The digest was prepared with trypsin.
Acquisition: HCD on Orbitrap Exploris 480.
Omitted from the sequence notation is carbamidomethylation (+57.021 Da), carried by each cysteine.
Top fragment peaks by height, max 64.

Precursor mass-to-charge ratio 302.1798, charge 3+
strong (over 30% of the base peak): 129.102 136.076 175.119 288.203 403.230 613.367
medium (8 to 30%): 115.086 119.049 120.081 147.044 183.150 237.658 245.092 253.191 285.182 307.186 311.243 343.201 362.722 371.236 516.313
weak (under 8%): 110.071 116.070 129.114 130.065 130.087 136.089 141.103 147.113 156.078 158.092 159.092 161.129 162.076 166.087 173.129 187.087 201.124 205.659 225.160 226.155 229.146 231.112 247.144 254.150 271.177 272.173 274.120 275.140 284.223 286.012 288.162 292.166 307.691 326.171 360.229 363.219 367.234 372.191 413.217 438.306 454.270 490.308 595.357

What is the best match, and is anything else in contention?
YKPLDLR
Confidence in the match: 99%

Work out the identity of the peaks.
129.114,immonium R
136.076,immonium Y
136.089,y_2-NH3++
158.092,y_1-NH3
175.119,y_1
226.155,internal KP
271.177,y_2-NH3
275.140,b_2-NH3
288.203,y_2
292.166,b_2
307.186,y_5++
326.171,internal PLD
362.722,y_6-NH3++
371.236,y_6++
372.191,b_3-NH3
403.230,y_3
516.313,y_4
595.357,y_5-H2O
613.367,y_5

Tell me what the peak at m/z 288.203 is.
The m/z 288.203 peak is y_2, meaning the last 2 residues (LR), charge 1+.